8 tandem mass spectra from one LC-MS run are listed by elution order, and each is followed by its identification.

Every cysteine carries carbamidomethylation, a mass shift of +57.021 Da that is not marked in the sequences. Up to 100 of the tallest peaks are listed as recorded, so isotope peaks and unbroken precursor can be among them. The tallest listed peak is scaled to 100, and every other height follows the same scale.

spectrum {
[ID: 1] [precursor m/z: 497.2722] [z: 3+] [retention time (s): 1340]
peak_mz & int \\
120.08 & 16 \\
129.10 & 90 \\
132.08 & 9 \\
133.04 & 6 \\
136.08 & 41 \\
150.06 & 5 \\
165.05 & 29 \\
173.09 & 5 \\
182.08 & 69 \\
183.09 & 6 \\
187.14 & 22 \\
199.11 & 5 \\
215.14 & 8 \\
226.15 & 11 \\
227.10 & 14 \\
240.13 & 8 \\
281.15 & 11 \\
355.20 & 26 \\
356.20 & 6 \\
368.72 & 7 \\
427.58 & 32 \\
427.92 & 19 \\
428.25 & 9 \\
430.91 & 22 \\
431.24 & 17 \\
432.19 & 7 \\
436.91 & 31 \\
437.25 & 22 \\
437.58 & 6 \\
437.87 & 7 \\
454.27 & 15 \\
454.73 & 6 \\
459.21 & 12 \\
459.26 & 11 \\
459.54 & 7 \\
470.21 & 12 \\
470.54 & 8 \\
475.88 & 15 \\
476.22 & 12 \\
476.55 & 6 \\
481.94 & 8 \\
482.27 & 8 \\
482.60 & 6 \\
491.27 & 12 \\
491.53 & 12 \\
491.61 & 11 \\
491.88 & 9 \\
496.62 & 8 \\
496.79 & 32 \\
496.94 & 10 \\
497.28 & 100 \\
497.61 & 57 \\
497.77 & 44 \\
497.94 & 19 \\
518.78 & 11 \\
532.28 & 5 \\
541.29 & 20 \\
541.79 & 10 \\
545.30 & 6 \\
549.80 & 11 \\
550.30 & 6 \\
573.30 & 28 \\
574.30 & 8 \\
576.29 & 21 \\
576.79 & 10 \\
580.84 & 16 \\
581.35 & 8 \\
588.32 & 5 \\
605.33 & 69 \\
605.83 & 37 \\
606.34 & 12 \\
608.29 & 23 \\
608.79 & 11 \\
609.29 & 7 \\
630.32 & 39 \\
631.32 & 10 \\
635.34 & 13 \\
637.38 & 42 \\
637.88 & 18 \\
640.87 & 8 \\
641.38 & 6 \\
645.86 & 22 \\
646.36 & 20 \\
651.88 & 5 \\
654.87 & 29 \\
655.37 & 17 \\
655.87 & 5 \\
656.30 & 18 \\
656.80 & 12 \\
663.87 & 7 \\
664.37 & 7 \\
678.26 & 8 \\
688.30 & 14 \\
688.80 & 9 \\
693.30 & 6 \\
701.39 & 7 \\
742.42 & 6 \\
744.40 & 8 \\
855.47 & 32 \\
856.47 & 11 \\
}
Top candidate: IRSSEGPKPEKVY [99%]
Matched intensity: 35%
Bonds covered: 6 of 12
Fragment ions: 605.33 (b(11)^2), 182.08 (y(1)), 136.08 (Y immonium), 630.32 (b(6)), 605.83 (b(11)^2 iso1), 855.47 (b(8)), 654.87 (b(12)^2), 573.30 (b(5)), 355.20 (int. KPE), 645.86 (b(12)-H2O^2), 646.36 (b(12)-H2O^2 iso1), 541.29 (b(10)^2), 655.37 (b(12)^2 iso1), 454.27 (int. PEKV), 635.34 (y(5)), 606.34 (b(11)^2 iso2), 491.27 (prec-H2O^3), 491.61 (prec-H2O^3 iso1), 281.15 (y(2)), 856.47 (b(8) iso1), 459.26 (y(8)^2), 631.32 (b(6) iso1), 541.79 (b(10)^2 iso1), 574.30 (b(5) iso1), 356.20 (int. KPE iso1), 183.09 (y(1) iso1), 545.30 (a(5)), 655.87 (b(12)^2 iso2), 532.28 (b(10)-H2O^2)

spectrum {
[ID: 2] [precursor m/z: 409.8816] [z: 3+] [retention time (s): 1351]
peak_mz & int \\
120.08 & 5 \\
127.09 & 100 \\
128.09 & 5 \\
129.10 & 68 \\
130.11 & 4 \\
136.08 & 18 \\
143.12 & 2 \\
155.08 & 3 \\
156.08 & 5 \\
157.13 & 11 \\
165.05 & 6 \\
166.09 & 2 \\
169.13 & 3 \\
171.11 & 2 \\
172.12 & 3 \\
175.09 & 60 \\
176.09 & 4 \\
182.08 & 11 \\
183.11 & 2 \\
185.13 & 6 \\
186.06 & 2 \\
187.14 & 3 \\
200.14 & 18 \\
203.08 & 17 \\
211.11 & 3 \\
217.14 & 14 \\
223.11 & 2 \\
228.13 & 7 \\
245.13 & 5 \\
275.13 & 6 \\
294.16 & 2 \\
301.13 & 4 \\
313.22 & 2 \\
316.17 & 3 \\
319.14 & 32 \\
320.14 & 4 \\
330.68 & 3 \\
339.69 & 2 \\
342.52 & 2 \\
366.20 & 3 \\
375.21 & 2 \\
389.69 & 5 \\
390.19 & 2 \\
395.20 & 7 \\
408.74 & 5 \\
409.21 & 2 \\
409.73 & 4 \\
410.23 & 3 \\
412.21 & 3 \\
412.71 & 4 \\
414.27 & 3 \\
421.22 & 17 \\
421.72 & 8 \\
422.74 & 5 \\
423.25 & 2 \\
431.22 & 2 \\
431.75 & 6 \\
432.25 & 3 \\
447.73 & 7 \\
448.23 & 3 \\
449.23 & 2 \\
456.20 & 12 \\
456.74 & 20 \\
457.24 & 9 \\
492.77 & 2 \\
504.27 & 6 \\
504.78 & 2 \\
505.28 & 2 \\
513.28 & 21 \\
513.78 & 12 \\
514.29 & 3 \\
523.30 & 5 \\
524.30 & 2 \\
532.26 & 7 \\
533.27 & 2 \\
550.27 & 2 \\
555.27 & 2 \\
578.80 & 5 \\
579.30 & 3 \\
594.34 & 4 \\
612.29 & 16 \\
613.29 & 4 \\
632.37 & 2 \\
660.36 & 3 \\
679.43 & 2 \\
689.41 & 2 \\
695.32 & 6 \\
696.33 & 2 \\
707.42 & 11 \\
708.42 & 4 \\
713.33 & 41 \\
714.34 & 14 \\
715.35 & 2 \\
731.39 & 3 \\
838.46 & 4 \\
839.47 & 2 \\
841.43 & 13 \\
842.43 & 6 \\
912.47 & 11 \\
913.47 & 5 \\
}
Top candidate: AMLAKTGVHHY [99%]
Matched intensity: 58%
Bonds covered: 10 of 10
Fragment ions: 175.09 (a(2)), 713.33 (y(6)), 319.14 (y(2)), 513.28 (y(9)^2), 456.74 (y(8)^2), 136.08 (Y immonium), 200.14 (int. AK), 421.22 (y(7)^2), 203.08 (b(2)), 612.29 (y(5)), 714.34 (y(6) iso1), 217.14 (int. ML-CO), 841.43 (y(7)), 513.78 (y(9)^2 iso1), 456.20 (y(3)), 912.47 (y(8)), 182.08 (y(1)), 157.13 (int. LA-CO), 421.72 (y(7)^2 iso1), 395.20 (int. TGVH), 447.73 (y(8)-H2O^2), 695.32 (y(6)-H2O), 275.13 (int. HH), 185.13 (int. LA), 504.27 (y(9)-H2O^2), 842.43 (y(7) iso1), 245.13 (int. ML), 578.80 (y(10)^2), 913.47 (y(8) iso1), 613.29 (y(5) iso1), 176.09 (a(2) iso1), 301.13 (y(2)-H2O), 320.14 (y(2) iso1), 412.71 (y(7)-NH3^2), 448.23 (y(8)-H2O^2 iso1), 579.30 (y(10)^2 iso1), 412.21 (y(7)-H2O^2), 514.29 (y(9)^2 iso2), 316.17 (b(3)), 294.16 (int. GVH), 313.22 (int. LAK), 696.33 (y(6)-H2O iso1), 715.35 (y(6) iso2), 431.22 (int. GVHH), 555.27 (y(4)), 342.52 (y(9)^3)

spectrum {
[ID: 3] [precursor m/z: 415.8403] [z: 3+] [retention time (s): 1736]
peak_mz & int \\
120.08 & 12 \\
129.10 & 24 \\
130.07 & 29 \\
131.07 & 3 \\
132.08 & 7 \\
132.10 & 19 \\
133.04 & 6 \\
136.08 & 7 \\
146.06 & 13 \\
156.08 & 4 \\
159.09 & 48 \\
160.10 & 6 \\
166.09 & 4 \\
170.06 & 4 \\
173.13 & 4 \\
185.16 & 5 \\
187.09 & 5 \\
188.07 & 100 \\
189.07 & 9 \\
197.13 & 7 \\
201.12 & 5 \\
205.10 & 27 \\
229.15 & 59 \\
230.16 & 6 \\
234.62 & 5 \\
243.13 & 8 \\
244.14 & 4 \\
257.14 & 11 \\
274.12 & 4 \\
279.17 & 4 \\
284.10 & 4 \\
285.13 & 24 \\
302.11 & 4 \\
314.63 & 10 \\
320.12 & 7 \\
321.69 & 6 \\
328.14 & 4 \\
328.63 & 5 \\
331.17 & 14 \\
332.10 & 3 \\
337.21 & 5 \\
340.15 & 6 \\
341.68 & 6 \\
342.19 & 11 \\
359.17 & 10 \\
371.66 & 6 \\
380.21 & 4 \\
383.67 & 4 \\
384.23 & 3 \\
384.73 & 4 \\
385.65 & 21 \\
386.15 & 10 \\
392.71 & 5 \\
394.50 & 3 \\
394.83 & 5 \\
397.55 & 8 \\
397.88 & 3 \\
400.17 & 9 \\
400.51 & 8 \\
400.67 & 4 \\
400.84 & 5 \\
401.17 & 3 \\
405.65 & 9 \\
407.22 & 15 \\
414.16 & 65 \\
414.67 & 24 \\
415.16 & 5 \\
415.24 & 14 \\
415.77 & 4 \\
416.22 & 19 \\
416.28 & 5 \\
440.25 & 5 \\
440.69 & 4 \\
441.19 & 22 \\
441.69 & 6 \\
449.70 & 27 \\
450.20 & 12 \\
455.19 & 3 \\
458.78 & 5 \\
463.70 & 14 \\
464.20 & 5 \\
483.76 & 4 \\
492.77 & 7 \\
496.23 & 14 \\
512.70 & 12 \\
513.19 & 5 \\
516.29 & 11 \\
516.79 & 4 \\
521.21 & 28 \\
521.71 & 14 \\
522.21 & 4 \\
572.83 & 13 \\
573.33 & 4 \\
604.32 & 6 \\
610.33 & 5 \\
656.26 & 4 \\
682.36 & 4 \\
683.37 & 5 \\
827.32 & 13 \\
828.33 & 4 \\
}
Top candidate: DSRHCNGVDW [99%]
Matched intensity: 35%
Bonds covered: 7 of 9
Fragment ions: 414.16 (b(7)^2), 159.09 (W immonium), 521.21 (b(9)^2), 205.10 (y(1)), 414.67 (b(7)^2 iso1), 385.65 (b(6)^2), 496.23 (b(4)), 331.17 (a(3)), 521.71 (b(9)^2 iso1), 463.70 (b(8)^2), 827.32 (b(7)), 512.70 (b(9)-NH3^2), 359.17 (b(3)), 386.15 (b(6)^2 iso1), 405.65 (b(7)-NH3^2), 320.12 (y(2)), 133.04 (C(cam) immonium), 160.10 (W immonium iso1), 464.20 (b(8)^2 iso1), 328.63 (b(5)^2), 415.16 (b(7)^2 iso2), 187.09 (y(1)-H2O), 656.26 (b(5)), 302.11 (y(2)-H2O), 828.33 (b(7) iso1), 522.21 (b(9)^2 iso2), 455.19 (b(8)-NH3^2), 332.10 (int. CNG)

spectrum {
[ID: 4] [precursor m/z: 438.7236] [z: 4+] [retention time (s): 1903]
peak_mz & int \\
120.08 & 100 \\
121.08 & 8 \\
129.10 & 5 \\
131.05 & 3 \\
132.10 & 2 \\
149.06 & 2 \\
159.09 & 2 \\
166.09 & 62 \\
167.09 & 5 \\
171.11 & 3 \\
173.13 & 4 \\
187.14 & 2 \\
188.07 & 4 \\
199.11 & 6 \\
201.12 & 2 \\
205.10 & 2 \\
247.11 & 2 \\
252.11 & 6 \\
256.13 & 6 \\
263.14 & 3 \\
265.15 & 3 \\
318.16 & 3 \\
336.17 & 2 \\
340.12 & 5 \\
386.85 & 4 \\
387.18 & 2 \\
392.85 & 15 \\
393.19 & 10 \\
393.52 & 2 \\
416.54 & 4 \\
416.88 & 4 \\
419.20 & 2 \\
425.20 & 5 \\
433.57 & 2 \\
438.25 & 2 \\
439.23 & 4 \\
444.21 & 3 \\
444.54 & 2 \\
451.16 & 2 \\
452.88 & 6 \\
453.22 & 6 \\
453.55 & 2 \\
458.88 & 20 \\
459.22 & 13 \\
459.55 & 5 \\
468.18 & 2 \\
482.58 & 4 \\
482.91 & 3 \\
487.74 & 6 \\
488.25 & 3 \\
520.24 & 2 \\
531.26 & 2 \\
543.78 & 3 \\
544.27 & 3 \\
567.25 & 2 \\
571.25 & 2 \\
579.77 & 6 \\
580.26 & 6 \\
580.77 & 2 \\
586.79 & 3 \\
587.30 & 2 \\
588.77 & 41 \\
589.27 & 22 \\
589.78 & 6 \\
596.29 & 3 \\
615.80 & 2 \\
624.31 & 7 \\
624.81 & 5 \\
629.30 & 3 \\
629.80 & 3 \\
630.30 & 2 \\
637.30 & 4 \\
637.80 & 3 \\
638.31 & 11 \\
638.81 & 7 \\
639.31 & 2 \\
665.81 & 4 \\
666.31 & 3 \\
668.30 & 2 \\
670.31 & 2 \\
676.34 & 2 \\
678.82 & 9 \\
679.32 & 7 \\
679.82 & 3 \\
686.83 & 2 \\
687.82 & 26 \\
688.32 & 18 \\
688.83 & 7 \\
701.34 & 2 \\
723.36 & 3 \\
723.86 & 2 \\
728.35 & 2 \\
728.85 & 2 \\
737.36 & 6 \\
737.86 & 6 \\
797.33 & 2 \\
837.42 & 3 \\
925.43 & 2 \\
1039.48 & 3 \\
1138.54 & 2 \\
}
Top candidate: TPHNKETVQHSDVLF [99%]
Matched intensity: 52%
Bonds covered: 6 of 14
Fragment ions: 120.08 (F immonium), 166.09 (y(1)), 687.82 (b(12)^2), 458.88 (b(12)^3), 688.32 (b(12)^2 iso1), 459.22 (b(12)^3 iso1), 678.82 (b(12)-H2O^2), 121.08 (F immonium iso1), 688.83 (b(12)^2 iso2), 679.32 (b(12)-H2O^2 iso1), 252.11 (int. HN), 737.36 (b(13)^2), 199.11 (b(2)), 737.86 (b(13)^2 iso1), 167.09 (y(1) iso1), 340.12 (int. HSD), 459.55 (b(12)^3 iso2), 173.13 (int. TV-CO), 679.82 (b(12)-H2O^2 iso2), 171.11 (a(2)), 318.16 (b(3)-H2O), 586.79 (b(10)^2), 336.17 (b(3)), 728.85 (b(13)-H2O^2 iso1), 468.18 (int. QHSD), 728.35 (b(13)-H2O^2), 587.30 (b(10)^2 iso1), 201.12 (int. TV)

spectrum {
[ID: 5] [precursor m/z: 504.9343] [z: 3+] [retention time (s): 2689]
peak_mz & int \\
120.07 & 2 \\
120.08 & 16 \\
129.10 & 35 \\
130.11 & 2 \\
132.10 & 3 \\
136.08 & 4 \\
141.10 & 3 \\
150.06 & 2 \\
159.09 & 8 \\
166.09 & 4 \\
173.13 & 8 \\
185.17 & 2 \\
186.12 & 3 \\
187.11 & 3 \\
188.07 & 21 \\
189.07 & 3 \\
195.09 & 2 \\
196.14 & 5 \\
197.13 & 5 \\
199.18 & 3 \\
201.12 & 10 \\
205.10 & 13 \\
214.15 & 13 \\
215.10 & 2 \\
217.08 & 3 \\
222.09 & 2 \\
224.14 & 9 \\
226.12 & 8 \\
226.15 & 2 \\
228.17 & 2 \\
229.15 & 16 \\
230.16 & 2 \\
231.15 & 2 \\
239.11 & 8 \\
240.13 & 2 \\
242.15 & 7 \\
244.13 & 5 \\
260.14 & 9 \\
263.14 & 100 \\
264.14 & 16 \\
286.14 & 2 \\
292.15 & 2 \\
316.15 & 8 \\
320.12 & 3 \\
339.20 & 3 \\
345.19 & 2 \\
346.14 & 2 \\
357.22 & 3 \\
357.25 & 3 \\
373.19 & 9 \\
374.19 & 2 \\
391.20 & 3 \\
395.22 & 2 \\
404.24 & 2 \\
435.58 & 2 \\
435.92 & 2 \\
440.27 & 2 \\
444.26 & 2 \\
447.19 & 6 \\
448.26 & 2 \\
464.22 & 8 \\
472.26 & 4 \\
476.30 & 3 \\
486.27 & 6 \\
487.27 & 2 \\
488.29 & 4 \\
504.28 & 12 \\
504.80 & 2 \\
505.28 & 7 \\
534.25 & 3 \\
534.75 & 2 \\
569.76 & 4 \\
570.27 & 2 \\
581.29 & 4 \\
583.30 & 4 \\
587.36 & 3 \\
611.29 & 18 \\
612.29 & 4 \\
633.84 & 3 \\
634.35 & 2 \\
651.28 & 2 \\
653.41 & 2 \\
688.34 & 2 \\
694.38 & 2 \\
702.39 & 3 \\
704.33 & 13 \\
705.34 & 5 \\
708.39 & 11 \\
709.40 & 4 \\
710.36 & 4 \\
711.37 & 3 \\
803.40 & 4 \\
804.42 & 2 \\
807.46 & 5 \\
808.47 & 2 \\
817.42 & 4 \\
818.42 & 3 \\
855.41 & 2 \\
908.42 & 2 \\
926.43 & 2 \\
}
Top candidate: THPQFVTDVMKPL [99%]
Matched intensity: 18%
Bonds covered: 10 of 12
Fragment ions: 611.29 (b(5)), 229.15 (y(2)), 120.08 (F immonium), 239.11 (b(2)), 464.22 (b(4)), 612.29 (b(5) iso1), 710.36 (b(6)), 583.30 (a(5)), 488.29 (y(4)), 569.76 (b(10)-H2O^2), 357.25 (y(3)), 587.36 (y(5)), 132.10 (y(1)), 702.39 (y(6)), 926.43 (b(8)), 908.42 (b(8)-H2O), 570.27 (b(10)-H2O^2 iso1), 230.16 (y(2) iso1)

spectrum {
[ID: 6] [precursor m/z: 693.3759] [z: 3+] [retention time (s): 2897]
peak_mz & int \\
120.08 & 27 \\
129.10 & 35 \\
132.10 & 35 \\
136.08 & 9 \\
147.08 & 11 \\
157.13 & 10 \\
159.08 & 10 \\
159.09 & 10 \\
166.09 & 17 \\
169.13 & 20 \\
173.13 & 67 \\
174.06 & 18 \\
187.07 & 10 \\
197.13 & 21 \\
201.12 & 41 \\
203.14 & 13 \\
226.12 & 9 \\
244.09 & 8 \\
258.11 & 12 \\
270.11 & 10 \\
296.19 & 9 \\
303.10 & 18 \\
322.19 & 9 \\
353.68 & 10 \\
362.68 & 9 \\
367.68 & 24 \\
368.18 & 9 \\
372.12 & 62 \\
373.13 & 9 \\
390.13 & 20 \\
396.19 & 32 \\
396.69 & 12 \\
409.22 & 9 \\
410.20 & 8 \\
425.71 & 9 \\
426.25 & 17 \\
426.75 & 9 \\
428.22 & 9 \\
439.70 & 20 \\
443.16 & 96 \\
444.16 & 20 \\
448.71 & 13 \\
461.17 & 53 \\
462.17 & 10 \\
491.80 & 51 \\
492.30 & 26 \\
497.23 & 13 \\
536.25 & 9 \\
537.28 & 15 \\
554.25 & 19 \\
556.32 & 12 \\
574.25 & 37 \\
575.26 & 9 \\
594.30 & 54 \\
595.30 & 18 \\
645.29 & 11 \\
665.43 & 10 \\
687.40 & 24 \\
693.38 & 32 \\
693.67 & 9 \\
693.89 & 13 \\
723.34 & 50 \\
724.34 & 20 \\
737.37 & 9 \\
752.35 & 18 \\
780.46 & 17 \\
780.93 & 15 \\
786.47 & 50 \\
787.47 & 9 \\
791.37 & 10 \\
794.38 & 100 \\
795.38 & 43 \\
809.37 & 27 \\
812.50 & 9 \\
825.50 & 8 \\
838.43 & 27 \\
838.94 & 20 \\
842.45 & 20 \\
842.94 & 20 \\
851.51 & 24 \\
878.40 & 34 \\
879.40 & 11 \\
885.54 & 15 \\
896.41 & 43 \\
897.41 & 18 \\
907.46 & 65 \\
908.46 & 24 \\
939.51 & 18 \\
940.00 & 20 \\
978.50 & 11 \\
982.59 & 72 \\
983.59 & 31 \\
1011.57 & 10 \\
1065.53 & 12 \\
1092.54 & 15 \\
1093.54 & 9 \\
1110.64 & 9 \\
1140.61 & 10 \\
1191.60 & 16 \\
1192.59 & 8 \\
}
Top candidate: SLPPGSASGPTGSPVVKLQDAL [90%]
Matched intensity: 25%
Bonds covered: 8 of 21
Fragment ions: 982.59 (y(9)), 173.13 (a(2)), 491.80 (y(9)^2), 786.47 (y(7)), 201.12 (b(2)), 132.10 (y(1)), 983.59 (y(9) iso1), 492.30 (y(9)^2 iso1), 687.40 (y(6)), 842.94 (y(18)^2 iso1), 842.45 (y(18)^2), 940.00 (y(20)^2 iso1), 939.51 (y(20)^2), 885.54 (y(8)), 203.14 (y(2)), 665.43 (int. PVVKLQ), 787.47 (y(7) iso1), 428.22 (y(4)-H2O), 296.19 (int. PVV), 410.20 (int. PPGSA)

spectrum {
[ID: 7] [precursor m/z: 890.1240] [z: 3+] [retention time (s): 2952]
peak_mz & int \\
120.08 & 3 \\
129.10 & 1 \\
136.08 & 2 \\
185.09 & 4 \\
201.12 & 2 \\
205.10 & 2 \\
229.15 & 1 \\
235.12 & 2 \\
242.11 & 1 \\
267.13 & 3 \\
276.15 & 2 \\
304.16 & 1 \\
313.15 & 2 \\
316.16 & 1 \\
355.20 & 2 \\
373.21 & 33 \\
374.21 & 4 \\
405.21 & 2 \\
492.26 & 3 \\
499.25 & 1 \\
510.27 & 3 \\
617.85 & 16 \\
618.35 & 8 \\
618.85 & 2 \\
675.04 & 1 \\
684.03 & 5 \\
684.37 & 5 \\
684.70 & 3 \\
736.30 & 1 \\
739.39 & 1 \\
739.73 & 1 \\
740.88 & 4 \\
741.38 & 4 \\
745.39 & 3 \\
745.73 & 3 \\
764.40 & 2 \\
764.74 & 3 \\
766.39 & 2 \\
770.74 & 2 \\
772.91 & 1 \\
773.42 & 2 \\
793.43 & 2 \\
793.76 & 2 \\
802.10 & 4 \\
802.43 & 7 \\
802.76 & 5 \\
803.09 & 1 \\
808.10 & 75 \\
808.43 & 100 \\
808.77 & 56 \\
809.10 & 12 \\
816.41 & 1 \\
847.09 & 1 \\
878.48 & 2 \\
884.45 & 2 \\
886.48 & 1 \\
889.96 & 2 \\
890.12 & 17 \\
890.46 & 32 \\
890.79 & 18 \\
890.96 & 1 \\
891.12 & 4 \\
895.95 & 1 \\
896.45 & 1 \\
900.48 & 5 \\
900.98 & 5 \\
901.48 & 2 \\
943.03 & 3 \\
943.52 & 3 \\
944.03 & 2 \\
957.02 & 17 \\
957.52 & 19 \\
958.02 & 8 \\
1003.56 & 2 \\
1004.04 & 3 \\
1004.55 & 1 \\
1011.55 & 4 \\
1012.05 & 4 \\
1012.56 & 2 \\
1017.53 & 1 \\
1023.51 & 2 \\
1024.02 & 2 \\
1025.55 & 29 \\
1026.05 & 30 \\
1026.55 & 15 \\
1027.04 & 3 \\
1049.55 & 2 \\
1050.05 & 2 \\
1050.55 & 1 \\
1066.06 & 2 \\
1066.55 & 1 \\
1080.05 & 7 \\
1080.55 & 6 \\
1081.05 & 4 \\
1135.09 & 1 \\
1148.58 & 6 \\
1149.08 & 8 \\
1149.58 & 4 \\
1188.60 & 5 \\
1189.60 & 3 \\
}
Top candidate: MDPRITPTRTPVDFYPSALHPSGL [90%]
Matched intensity: 57%
Bonds covered: 7 of 23
Fragment ions: 808.43 (y(22)^3 iso1), 808.10 (y(22)^3), 808.77 (y(22)^3 iso2), 373.21 (y(4)), 890.46 (prec^3 iso1), 890.12 (prec^3), 809.10 (y(22)^3 iso3), 1149.08 (b(20)^2 iso1), 1080.05 (b(19)^2), 1148.58 (b(20)^2), 1080.55 (b(19)^2 iso1), 1188.60 (y(11)), 374.21 (y(4) iso1), 1149.58 (b(20)^2 iso2), 741.38 (y(14)-H2O^2), 1081.05 (b(19)^2 iso2), 740.88 (b(13)^2), 510.27 (y(5)), 120.08 (F immonium), 1189.60 (y(11) iso1), 492.26 (y(5)-H2O), 1023.51 (b(18)^2), 355.20 (y(4)-H2O), 1024.02 (b(18)^2 iso1), 276.15 (y(3)), 878.48 (y(9)), 136.08 (Y immonium), 884.45 (prec-NH3^3), 242.11 (int. PSG), 895.95 (b(15)^2), 896.45 (b(15)^2 iso1)

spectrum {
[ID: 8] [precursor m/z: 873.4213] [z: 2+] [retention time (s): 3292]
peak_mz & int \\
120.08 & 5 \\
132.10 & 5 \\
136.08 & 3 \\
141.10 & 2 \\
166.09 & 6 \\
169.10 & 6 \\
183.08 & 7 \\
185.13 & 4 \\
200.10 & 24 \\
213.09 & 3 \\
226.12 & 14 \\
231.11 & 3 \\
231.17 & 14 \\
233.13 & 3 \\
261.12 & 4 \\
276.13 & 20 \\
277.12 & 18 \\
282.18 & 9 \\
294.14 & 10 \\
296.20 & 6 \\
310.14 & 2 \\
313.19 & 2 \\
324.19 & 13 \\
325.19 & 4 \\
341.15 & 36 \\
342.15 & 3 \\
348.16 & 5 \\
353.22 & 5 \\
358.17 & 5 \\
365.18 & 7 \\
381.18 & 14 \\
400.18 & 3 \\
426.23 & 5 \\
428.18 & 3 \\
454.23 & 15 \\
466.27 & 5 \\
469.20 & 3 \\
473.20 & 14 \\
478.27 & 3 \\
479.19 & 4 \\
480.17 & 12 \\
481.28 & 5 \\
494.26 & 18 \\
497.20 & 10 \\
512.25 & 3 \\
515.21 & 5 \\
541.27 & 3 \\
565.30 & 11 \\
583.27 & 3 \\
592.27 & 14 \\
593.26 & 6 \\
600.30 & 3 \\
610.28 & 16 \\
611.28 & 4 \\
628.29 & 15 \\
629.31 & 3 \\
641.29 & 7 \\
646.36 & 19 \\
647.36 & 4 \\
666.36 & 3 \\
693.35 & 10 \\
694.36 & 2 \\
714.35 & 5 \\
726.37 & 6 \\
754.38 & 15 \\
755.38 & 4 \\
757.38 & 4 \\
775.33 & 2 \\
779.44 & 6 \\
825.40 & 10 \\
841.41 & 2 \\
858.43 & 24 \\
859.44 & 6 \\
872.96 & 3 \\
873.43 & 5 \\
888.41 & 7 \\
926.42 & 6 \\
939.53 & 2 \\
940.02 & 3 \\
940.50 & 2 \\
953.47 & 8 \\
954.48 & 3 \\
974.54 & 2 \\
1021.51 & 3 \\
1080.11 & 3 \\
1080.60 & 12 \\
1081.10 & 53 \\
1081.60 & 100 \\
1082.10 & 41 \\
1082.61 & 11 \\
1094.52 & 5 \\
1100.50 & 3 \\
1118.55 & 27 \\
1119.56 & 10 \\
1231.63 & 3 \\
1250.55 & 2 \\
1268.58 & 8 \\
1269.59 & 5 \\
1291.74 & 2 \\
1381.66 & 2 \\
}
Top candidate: SSPQDLPYPDPAIAQF [99%]
Matched intensity: 45%
Bonds covered: 10 of 15
Fragment ions: 341.15 (int. PQD), 1118.55 (y(10)), 858.43 (y(8)), 276.13 (y(2)-H2O), 646.36 (y(6)), 494.26 (int. PDPAI), 277.12 (y(2)-NH3), 610.28 (b(6)-H2O), 628.29 (b(6)), 454.23 (int. PQDL), 381.18 (int. PDPA), 473.20 (int. PYPD), 565.30 (int. PDPAIA), 497.20 (b(5)-H2O), 294.14 (y(2)), 1119.56 (y(10) iso1), 282.18 (int. PAI), 1268.58 (b(12)), 888.41 (b(8)), 365.18 (y(3)), 641.29 (int. PYPDPA), 166.09 (y(1)), 859.44 (y(8) iso1), 353.22 (int. PAIA), 714.35 (int. PQDLPY), 481.28 (int. PAIAQ), 873.43 (prec^2), 120.08 (F immonium), 348.16 (y(3)-NH3), 515.21 (b(5)), 1269.59 (b(12) iso1), 647.36 (y(6) iso1), 600.30 (a(6)), 342.15 (int. PQD iso1), 1021.51 (y(9)), 1100.50 (b(10)), 400.18 (b(4)), 478.27 (y(4)), 428.18 (int. SPQD), 136.08 (Y immonium), 1231.63 (y(11)), 1381.66 (b(13)), 1250.55 (b(12)-H2O), 313.19 (int. IAQ), 841.41 (y(8)-NH3), 310.14 (int. PDP)

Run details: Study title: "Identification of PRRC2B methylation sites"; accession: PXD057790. The sample comes from Homo sapiens. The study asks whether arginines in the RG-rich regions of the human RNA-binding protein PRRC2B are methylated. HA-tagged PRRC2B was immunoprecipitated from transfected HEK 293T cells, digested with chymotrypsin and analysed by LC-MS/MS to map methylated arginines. Anti-HA immunoprecipitation from HEK 293T cells; S-trap digestion with chymotrypsin, reduction and alkylation, Oasis HLB cleanup; nanoAcquity nanoLC on Q Exactive Plus, DDA Top10; Proteome Discoverer search for arginine methylation. Conditions of this sample: strain: HEK 293T; extract: chymotrypsin digest. The peptides come from proteins digested with chymotrypsin. Fragmentation was carried out by HCD.